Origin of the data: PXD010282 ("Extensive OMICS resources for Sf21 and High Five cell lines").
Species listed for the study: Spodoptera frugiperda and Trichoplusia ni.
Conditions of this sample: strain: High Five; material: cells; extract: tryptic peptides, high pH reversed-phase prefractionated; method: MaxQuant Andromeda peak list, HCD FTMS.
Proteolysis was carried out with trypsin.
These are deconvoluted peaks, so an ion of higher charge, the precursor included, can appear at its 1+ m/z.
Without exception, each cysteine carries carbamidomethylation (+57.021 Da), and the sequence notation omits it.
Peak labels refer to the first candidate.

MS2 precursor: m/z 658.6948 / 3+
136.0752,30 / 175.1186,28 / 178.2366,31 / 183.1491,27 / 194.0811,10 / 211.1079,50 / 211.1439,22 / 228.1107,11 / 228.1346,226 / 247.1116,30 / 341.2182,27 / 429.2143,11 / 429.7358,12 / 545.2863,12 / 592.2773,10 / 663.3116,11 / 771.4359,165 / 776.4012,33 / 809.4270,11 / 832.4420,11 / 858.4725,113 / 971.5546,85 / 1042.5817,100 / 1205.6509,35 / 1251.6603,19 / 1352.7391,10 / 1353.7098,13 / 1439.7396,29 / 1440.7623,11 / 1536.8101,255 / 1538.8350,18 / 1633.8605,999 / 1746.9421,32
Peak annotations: imm. Y = 136.0752; y1 = 175.1186; int. LP-CO = 183.1491; b2-NH3 = 211.1079; int. LP = 211.1439; b2 = 228.1346; b3 = 341.2182; int. PPSF = 429.2143; y7 2+ = 429.7358; int. PPSFY = 592.2773; int. PPSFYA = 663.3116; y6 = 771.4359; y7 = 858.4725; y8 = 971.5546; y9 = 1042.5817; y10 = 1205.6509; y11 = 1352.7391; y12 = 1439.7396; y13 = 1536.8101; y14 = 1633.8605; y15 = 1746.9421
Hits:
1. VQLPPSFYALSPEEIKR, probability 99%
Mods: none | Explained intensity: 92% | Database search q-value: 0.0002 | Measured neutral mass: 1973.063 Da | Order not fixed by the main ion series: V1-Q2, P12-K16